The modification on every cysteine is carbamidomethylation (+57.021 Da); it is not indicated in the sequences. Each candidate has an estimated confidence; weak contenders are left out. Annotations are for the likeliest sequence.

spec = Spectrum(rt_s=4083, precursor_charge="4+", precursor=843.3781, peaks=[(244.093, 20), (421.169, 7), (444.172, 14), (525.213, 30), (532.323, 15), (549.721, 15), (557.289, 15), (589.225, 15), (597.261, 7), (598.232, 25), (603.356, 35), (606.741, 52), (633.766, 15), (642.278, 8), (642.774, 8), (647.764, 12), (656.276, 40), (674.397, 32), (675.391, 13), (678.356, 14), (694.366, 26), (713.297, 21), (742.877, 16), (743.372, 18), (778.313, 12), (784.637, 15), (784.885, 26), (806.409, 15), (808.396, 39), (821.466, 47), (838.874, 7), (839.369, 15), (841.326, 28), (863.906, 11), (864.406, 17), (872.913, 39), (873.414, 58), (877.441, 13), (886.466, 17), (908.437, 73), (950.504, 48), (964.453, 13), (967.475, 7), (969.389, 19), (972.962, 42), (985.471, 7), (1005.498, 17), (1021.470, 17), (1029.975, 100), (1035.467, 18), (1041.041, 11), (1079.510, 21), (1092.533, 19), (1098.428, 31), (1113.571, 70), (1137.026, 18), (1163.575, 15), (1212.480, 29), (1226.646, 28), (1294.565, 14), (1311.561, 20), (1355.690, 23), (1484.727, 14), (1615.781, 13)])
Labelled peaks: 532.323 = y4, 603.356 = y5 +A, 674.397 = y6 +A, 821.466 = y7 +F, 950.504 = y8 +E, 1113.571 = y9 +Y, 557.289 = y9²⁺, 1226.646 = y10 +I, 1355.690 = y11 +E, 678.356 = y11²⁺, 1484.727 = y12 +E, 742.877 = y12²⁺, 1615.781 = y13 +M, 808.396 = y13²⁺, 872.913 = y14²⁺ +E, 908.437 = y15²⁺ +A, 972.962 = y16²⁺ +E, 1029.975 = y17²⁺ +N, 1079.510 = y18²⁺ +V, 597.261 = b5, 841.326 = b7 +ED, 421.169 = b7²⁺, 969.389 = b8 +Q, 1098.428 = b9 +E, 549.721 = b9²⁺, 1212.480 = b10 +N, 606.741 = b10²⁺, 1311.561 = b11 +V, 656.276 = b11²⁺, 713.297 = b12²⁺ +N, 863.906 = y14-H2O²⁺, 864.406 = y14-NH3²⁺, 964.453 = y16-NH3²⁺, 1021.470 = y17-NH3²⁺, 598.232 = b10-NH3²⁺, 647.764 = b11-NH3²⁺, 838.874 = parent-NH3⁴⁺, 244.093 = internal DQ, 444.172 = internal NEAE, 873.414 = y14²⁺ isotope
Rank 1: SKDHEEDQENVNEAEMEEIYEFAATQRK selected as M+1
Estimated confidence: 0.90
Modifications: none; Calculated monoisotopic mass: 3368.4739 Da; Matched intensity: 75%; Bonds covered: 19 of 27; Protein: Structure-specific endonuclease subunit SLX4 (SLX4, Q8IY92); Position in protein: 836-863; Species: Homo sapiens

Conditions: Source organism: Homo sapiens. Sample details: strain: U2OS; treatment: hydroxyurea; time: 2 h; extract: His10-SUMO-2 conjugate purification (denaturing). Digestion protease: trypsin. Fragmented using HCD.